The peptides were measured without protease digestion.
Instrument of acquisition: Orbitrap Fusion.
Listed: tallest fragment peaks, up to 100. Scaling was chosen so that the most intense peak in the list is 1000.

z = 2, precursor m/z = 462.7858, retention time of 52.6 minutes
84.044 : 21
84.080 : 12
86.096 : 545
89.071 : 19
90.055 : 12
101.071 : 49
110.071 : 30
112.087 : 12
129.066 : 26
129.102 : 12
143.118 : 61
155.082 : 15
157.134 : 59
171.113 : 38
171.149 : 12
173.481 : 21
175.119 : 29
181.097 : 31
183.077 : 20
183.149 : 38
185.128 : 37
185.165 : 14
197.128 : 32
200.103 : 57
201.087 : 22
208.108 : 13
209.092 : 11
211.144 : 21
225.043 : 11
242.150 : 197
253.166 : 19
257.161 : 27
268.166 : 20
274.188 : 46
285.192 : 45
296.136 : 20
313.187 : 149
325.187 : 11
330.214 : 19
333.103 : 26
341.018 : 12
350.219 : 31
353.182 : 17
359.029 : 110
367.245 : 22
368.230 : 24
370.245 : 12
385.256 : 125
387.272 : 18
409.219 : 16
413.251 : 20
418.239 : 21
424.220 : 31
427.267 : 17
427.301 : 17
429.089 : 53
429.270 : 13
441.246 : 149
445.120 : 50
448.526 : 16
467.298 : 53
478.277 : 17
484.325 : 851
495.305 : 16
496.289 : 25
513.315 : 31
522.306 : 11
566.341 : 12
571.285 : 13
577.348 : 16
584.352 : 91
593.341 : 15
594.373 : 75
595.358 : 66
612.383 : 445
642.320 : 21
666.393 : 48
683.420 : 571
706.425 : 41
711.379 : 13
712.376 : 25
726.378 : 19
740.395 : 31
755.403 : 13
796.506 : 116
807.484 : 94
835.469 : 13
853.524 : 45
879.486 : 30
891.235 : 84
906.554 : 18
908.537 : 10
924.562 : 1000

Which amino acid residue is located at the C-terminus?
That is valine (V).

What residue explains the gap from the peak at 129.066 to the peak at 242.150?
The gap amounts to 113.084; the matching residue is leucine or isoleucine (L/I) at residue mass 113.084.

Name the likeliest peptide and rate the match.
AGLAQPLRV
Assignment confidence: 0.99

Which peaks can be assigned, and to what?
924.562 parent; 484.325 y4; 683.420 y6; 86.096 immonium L/I; 612.383 y5; 242.150 b3; 441.246 b5; 313.187 b4; 796.506 y7; 807.484 b8; 595.358 y5-NH3; 143.118 internal GL-CO; 157.134 internal LA-CO; 200.103 internal AQ; 467.298 y4-NH3; 101.071 a2; 666.393 y6-NH3; 274.188 y2; 853.524 y8; 285.192 a4; 183.149 internal PL-CO; 171.113 internal GL; 185.128 internal LA; 424.220 b5-NH3; 257.161 y2-NH3; 129.066 b2; 367.245 internal PLR; 211.144 internal PL; 84.044 immonium Q-NH3; 413.251 a5; 387.272 y3; 427.267 y8++; 495.305 internal QPLR; 370.245 y3-NH3; 112.087 immonium R-NH3

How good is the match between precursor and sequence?
Using the theoretical m/z of 462.7849, one obtains an error of +1.9 ppm.

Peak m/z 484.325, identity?
You are looking at y4 at m/z 484.325, which corresponds to the last 4 residues (PLRV), charge 1+.

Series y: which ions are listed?
y2, y3, y4, y5, y6, y7 and y8.